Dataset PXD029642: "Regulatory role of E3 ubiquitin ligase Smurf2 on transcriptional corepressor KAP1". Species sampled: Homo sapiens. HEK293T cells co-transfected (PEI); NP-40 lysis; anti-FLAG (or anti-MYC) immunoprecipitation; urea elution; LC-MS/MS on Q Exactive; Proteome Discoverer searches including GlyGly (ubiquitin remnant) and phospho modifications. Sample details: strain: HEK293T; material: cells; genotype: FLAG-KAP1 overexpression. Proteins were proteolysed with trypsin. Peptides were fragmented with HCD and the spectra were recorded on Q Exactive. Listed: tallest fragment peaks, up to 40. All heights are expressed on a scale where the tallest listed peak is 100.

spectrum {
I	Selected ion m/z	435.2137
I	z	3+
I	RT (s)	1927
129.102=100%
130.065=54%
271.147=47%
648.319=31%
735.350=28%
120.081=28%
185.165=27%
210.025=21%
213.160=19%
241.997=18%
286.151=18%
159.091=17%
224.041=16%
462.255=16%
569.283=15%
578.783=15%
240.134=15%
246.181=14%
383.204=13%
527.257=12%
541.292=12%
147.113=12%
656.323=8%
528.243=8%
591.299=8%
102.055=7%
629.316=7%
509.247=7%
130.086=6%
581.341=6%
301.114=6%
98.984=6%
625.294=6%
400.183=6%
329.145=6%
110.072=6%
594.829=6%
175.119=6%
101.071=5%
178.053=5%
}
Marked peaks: 129.102 y(1)-H2O, 648.319 y(6), 735.350 y(7), 286.151 b(2), 159.091 imm(W), 462.255 y(4), 569.283 b(4), 246.181 y(2), 383.204 b(3), 541.292 a(4), 147.113 y(1), 591.299 y(5), 102.055 imm(E), 130.086 y(1)-NH3
Top hit: REPWSGESEVK
Certainty: 99%
Mods: none; Theoretical neutral mass: 1302.6204 Da; Share of listed intensity explained: 45%; Cleavages seen: 8 of 10; Protein match: Zinc finger protein 480 (ZNF480, Q8WV37); Order not fixed by the main ion series: R1-E2, S8-E9